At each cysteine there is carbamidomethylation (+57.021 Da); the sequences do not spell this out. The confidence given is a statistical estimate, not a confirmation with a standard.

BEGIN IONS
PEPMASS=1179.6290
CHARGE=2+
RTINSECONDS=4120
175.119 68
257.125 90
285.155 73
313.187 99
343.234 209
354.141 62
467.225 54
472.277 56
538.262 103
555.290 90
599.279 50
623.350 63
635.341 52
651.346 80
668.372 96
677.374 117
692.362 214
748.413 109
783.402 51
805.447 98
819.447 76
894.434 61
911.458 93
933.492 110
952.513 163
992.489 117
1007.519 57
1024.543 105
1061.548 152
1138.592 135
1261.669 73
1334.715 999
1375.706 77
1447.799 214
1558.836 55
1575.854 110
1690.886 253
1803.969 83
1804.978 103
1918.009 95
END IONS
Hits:
1. LAQQNLDQLPVWFLGYEPVK (prob. 99%)
Modified residues: none; Chemical formula: C112H168N26O30; Calculated monoisotopic mass: 2357.2420 Da; Error: +0.6 ppm; Explained intensity: 76%; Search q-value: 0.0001; Organism: Synechocystis sp.; Residues the ladder does not order: L1-Q3, P10-V11, P18-K20
What each peak is: internal QQ at 257.125 | b3 at 313.187 | y3 at 343.234 | y4 at 472.277 | b5-NH3 at 538.262 | b5 at 555.290 | y5 at 635.341 | b6-NH3 at 651.346 | b6 at 668.372 | y6 at 692.362 | b7 at 783.402 | y7 at 805.447 | b8-NH3 at 894.434 | b8 at 911.458 | y8 at 952.513 | b9-NH3 at 1007.519 | b9 at 1024.543 | y9 at 1138.592 | y11 at 1334.715 | y12 at 1447.799 | y13-NH3 at 1558.836 | y13 at 1575.854 | y14 at 1690.886 | y15 at 1803.969 | y15 M+1 at 1804.978 | y16 at 1918.009

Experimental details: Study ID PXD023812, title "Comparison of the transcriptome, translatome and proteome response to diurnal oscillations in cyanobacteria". Species: Synechocystis sp. PCC 6803 substr. GT-I. The sample was digested using trypsin. These are HCD spectra acquired on Q Exactive HF.